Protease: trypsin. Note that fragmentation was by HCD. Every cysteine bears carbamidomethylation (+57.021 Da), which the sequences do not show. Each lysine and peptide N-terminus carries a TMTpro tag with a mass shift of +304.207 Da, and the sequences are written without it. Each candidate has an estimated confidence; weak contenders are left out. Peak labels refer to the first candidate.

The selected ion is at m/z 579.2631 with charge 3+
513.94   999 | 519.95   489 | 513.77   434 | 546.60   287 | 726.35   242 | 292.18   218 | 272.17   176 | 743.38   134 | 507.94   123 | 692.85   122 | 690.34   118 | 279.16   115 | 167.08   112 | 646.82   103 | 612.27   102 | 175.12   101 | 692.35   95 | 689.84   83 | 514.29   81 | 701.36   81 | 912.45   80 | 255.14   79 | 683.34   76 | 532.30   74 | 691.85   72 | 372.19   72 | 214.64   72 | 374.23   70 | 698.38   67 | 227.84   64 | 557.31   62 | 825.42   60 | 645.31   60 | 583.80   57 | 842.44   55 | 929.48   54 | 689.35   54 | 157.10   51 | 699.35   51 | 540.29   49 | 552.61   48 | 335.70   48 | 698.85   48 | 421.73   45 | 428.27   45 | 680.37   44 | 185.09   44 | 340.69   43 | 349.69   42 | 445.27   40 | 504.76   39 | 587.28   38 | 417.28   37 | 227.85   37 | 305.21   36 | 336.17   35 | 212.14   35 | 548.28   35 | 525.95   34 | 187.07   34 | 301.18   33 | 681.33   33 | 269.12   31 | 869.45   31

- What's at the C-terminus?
  R = arginine.

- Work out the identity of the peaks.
  175.12 = y1 | 214.64 = y3 2+ | 255.14 = y2-NH3 | 272.17 = y2 | 279.16 = y4 2+ | 305.21 = whole tag | 372.19 = y6 2+ | 421.73 = y7 2+ | 428.27 = y3 | 445.27 = b2-H3PO4 | 504.76 = y9-H2O 2+ | 513.77 = y9 2+ | 540.29 = y4-NH3 | 546.60 = prec-H3PO4 3+ | 548.28 = y10-H3PO4 2+ | 557.31 = y4 | 583.80 = y11-H3PO4 2+ | 612.27 = b3-H3PO4 | 726.35 = y6-NH3 | 743.38 = y6 | 825.42 = y7-NH3 | 842.44 = y7 | 912.45 = y8-NH3 | 929.48 = y8

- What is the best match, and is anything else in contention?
  * S[Phospho]AS[Phospho]PSVGEERPR (98%)

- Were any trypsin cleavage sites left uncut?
  Missed cleavages: none.

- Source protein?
  PHD and RING finger domain-containing protein 1 (PHRF1, Q9P1Y6), residues 1032 to 1043.